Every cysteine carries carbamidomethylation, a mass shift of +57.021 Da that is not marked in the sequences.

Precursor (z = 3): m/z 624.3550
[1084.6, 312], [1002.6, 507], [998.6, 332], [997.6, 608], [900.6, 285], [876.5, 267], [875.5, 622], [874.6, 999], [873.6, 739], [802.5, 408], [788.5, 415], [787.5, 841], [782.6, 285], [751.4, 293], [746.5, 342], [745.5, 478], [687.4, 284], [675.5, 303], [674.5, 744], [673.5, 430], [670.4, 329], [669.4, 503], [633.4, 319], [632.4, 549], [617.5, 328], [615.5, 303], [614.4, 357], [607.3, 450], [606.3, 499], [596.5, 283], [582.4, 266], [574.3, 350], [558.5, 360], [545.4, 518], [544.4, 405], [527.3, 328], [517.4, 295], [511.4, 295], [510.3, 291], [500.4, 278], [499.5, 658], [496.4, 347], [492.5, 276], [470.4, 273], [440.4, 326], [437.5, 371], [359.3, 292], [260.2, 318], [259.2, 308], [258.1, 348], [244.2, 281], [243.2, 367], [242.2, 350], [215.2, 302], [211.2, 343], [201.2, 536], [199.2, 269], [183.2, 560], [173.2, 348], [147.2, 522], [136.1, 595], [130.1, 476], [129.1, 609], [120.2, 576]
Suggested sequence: KFQLDIEPLIEGLVEK
Probability: 0.99
Formula: C87H143N19O26
Error: -1.1 ppm
Bond coverage: 9 of 15
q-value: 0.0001
Neutral mass: 1870.043 Da
Fragment annotation:
- 120.2: F immonium
- 129.1: y1-H2O
- 147.2: y1
- 470.4: y4-H2O
- 499.5: y9++
- 517.4: b4
- 545.4: y5
- 614.4: b5-H2O
- 632.4: b5
- 674.5: y6
- 675.5: y6 iso1
- 745.5: b6
- 787.5: y7
- 788.5: y7 iso1
- 874.6: b7
- 875.5: b7 iso1
- 900.6: y8
- 997.6: y9
- 998.6: y9 iso1
- 1084.6: b9

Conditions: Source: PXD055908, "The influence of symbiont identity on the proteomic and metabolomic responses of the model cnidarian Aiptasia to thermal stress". The sample was obtained from Exaiptasia diaphana. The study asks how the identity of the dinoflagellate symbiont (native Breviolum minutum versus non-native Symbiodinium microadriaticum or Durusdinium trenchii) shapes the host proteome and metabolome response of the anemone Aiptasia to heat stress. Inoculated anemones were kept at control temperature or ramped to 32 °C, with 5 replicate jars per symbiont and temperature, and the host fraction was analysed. Proteins were subjected to digestion with trypsin. Peptides were fragmented with HCD and the spectra were recorded on Orbitrap Fusion Lumos. Fragment tolerance: 0.5 m/z.